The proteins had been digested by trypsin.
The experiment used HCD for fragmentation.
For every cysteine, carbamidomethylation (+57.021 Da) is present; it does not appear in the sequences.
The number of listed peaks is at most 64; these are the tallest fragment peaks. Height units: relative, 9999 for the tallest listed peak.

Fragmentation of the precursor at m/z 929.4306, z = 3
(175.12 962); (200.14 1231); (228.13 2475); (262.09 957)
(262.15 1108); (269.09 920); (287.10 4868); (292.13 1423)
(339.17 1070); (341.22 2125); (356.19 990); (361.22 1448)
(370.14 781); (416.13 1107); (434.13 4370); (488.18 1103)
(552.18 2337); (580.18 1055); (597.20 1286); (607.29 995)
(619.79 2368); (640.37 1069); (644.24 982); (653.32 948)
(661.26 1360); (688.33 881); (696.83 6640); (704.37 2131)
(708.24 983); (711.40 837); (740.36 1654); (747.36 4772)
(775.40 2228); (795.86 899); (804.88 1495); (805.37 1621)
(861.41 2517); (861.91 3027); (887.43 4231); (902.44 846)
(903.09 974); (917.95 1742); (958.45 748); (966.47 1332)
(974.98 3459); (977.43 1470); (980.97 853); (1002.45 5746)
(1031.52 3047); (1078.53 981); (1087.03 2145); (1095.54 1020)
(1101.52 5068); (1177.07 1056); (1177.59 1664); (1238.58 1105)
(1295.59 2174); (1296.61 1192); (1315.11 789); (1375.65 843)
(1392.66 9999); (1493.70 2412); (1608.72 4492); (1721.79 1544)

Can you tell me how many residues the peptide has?
It has 24 residues.

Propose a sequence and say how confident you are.
  DGNM(ox)YQINLIDTPGHVDFSYEVSR, probability 99%

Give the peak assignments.
175.12: y(1), 200.14: internal-IN-CO, 228.13: internal-IN, 262.09: internal-NM(ox), 262.15: y(2), 269.09: b(3)-H2O, 287.10: b(3), 292.13: internal-YQ, 341.22: internal-INL, 356.19: internal-QIN, 361.22: y(3), 370.14: b(4)-CH4SO, 416.13: b(4)-H2O, 434.13: b(4), 580.18: b(5)-NH3, 597.20: b(5), 619.79: y(10)^2, 653.32: y(5), 661.26: b(6)-CH4SO, 696.83: y(12)^2, 708.24: b(6)-NH3, 740.36: y(6), 747.36: y(13)^2, 795.86: y(14)-H2O^2, 804.88: y(14)^2, 805.37: y(14)^2+i, 861.41: y(15)^2, 861.91: y(15)^2+i, 887.43: y(7), 917.95: y(16)^2, 966.47: y(17)-NH3^2, 974.98: y(17)^2, 1002.45: y(8), 1031.52: y(18)^2, 1087.03: y(19)-NH3^2, 1095.54: y(19)^2, 1101.52: y(9), 1177.07: y(20)^2, 1238.58: y(10), 1295.59: y(11), 1375.65: y(12)-NH3, 1392.66: y(12), 1493.70: y(13), 1608.72: y(14)

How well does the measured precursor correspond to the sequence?
That is an error of +1.7 ppm, since the calculated m/z is 929.4291.

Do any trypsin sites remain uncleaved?
It has none.

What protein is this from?
Elongation factor 4 (lepA, P60930, Bdellovibrio bacteriovorus), residues 69 to 92.